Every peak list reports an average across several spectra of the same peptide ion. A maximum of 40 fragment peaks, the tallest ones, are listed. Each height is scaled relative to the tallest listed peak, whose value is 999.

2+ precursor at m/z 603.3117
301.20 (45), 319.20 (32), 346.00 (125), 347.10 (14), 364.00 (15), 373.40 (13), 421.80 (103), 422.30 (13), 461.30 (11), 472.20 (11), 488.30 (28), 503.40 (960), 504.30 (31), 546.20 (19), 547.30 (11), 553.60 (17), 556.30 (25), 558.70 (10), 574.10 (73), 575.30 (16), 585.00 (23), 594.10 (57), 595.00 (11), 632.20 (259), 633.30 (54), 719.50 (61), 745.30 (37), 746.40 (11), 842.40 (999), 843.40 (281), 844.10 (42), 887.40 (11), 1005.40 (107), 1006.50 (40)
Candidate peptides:
1. VTYPLPTDGSR, very strong
Modifications: none; Elemental formula: C53H84N14O18; Theoretical neutral mass: 1204.6088 Da; Intensity explained: 90%; Bond coverage: 5 of 10; Source protein: Probable L,D-transpeptidase YbiS (ybiS, P0AAX8); Taxon: Escherichia coli
Fragment assignments:
319.20,y3
632.20,y6
745.30,y7
842.40,y8
421.80,y8++
1005.40,y9
503.40,y9++
574.10,b5
887.40,b8
301.20,y3-H2O
346.00,b3-H2O
556.30,b5-H2O
594.10,p-H2O++
633.30,y6 M+1
746.40,y7 M+1
843.40,y8 M+1
1006.50,y9 M+1

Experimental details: The sample derives from Escherichia coli. Peptide fragmentation: CID. Fragment masses are of low resolution, good to about 0.5 m/z.